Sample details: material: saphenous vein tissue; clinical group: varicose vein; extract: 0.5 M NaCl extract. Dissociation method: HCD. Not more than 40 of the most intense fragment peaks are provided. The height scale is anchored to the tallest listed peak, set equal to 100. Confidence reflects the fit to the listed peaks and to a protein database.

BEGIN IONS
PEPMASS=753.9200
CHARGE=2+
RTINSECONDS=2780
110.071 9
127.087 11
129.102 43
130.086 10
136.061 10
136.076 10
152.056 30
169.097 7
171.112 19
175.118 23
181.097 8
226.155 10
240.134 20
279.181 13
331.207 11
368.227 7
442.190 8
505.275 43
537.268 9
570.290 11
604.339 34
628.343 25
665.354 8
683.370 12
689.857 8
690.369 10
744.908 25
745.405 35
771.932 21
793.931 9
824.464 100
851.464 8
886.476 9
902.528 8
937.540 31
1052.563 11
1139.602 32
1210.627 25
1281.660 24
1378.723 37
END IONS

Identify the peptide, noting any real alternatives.
1. KPAASDLPVPAEGVR	99%

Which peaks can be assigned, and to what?
175.118 (y1 +R); 331.207 (y3 +GV); 628.343 (y6 +PAE); 824.464 (y8 +PV); 937.540 (y9 +L); 1052.563 (y10 +D); 1139.602 (y11 +S); 1210.627 (y12 +A); 1281.660 (y13 +A); 1378.723 (y14 +P); 689.857 (y14^2); 226.155 (b2 +KP); 368.227 (b4 +AA); 570.290 (b6 +SD); 683.370 (b7 +L); 279.181 (b3-18); 665.354 (b7-18); 744.908 (p-18^2); 745.405 (p-17^2); 169.097 (PA internal); 240.134 (PAA internal); 442.190 (PAASD internal)

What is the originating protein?
Caldesmon (CALD1, Q05682), residues 696 to 710.

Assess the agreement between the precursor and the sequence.
The calculated m/z comes out at 753.9174, for an error of +3.5 ppm.

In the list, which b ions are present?
b2, b4, b6 and b7.

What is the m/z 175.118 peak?
m/z 175.118, ion y1, the last residue (R), charge 1+.